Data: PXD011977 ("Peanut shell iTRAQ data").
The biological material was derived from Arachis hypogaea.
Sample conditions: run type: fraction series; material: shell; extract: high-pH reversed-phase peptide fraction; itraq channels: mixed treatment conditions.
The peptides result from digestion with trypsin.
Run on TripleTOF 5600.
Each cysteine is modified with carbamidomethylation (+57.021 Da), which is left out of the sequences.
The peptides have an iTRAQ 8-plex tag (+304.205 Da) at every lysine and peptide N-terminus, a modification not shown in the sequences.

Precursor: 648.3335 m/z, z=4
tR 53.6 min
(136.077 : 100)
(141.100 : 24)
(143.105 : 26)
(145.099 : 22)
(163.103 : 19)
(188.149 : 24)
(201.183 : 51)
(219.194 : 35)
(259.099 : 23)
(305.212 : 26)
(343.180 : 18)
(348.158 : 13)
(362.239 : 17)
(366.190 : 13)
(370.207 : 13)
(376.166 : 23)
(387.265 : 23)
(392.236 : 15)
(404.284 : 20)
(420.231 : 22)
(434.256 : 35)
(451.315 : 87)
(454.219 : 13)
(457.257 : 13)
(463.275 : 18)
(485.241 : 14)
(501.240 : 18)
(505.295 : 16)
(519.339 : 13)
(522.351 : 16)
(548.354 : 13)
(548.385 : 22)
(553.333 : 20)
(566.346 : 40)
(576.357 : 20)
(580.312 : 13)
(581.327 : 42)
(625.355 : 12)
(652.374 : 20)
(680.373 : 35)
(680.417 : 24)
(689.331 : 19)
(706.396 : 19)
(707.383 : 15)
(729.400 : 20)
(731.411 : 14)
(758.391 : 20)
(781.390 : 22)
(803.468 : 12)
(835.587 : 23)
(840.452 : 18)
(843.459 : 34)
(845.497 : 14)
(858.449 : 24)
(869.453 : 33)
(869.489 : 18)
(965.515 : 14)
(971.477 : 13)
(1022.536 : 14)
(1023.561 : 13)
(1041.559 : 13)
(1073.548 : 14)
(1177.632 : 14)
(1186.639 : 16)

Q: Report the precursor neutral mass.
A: Neutral mass = 4 × (m/z − 1.00728) = 2589.305 Da.

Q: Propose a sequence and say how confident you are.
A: EFVYETLLNYGVEYDK (confidence 99%)

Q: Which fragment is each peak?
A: 136.077: immonium Y, 305.212: cleaved tag, 434.256: b1, 451.315: y1, 553.333: a2, 566.346: y2, 580.312: y7-H2O^2, 581.327: b2, 729.400: y3, 840.452: y4-H2O, 843.459: b4, 858.449: y4, 1073.548: b6, 1186.639: b7

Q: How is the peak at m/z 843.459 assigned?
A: At m/z 843.459: b4, corresponding to the first 4 residues (EFVY), charge 1+.

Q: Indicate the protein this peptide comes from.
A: Band 7 domain-containing protein (Ahy_A03g010829, A0A445DNM7), residues 132 to 147; it is shared, with other genes numbering 1.